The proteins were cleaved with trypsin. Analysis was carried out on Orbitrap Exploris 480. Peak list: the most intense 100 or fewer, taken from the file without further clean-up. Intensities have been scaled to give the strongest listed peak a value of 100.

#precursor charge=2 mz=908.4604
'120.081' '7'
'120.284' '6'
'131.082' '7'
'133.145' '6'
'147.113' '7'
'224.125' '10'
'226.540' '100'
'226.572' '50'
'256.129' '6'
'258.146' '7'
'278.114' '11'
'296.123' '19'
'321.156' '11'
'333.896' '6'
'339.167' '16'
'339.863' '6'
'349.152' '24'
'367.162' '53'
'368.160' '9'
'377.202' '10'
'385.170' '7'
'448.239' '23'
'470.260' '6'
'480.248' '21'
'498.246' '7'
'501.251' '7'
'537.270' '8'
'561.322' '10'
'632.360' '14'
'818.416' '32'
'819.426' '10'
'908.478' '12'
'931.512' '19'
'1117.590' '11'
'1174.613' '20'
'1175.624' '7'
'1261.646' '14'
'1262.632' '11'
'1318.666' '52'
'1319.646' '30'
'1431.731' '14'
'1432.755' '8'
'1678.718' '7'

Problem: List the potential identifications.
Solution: EPSALGSGWLGEAIATEK
Confidence: 0.99

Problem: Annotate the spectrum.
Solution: 147.11 y1 +K, 377.20 y3 +TE, 448.24 y4 +A, 561.32 y5 +I, 632.36 y6 +A, 818.42 y8 +GE, 931.51 y9 +L, 1117.59 y10 +W, 1174.61 y11 +G, 1261.65 y12 +S, 1318.67 y13 +G, 1431.73 y14 +L, 385.17 b4, 498.25 b5 +L, 258.15 y2-H2O, 296.12 b3-H2O, 367.16 b4-H2O, 480.25 b5-H2O, 537.27 b6-H2O, 470.26 a5, 256.13 internal PSA, 819.43 y8 iso1, 1175.62 y11 iso1